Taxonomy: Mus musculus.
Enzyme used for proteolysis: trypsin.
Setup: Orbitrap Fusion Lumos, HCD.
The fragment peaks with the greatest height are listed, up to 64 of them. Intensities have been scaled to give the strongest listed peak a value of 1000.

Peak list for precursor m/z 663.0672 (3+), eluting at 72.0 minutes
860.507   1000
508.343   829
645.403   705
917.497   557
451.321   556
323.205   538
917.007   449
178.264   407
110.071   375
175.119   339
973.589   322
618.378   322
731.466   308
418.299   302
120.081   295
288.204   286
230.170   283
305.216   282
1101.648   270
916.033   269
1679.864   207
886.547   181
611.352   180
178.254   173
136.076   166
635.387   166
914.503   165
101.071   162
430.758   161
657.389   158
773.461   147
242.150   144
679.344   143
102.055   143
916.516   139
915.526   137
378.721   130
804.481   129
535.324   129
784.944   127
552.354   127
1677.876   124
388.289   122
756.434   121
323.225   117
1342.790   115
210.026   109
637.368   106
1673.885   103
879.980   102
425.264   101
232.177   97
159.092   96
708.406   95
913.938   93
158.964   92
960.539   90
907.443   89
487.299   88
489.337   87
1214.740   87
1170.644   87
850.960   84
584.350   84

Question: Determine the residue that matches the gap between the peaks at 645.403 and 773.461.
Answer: They sit 128.058 apart, and that matches glutamine (Q) (residue mass 128.059).

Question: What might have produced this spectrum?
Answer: [+304.2071]-IAELELQLQHGK[+304.2071] - 99%

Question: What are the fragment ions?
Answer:
- 101.071: imm. Q
- 102.055: imm. E
- 110.071: imm. H
- 242.150: internal-LQ
- 305.216: tag ion
- 323.205: y(3)²⁺
- 378.721: y(4)-NH3²⁺
- 418.299: b(1)
- 451.321: y(1)
- 489.337: b(2)
- 508.343: y(2)
- 618.378: b(3)
- 645.403: y(3)
- 657.389: precursor-NH3³⁺
- 731.466: b(4)
- 756.434: y(4)-NH3
- 773.461: y(4)
- 860.507: b(5)
- 886.547: y(5)
- 973.589: b(6)
- 1101.648: b(7)
- 1214.740: b(8)
- 1342.790: b(9)

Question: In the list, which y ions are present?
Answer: y1, y2, y3, y4 and y5.

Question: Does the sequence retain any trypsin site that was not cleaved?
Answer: No site was missed.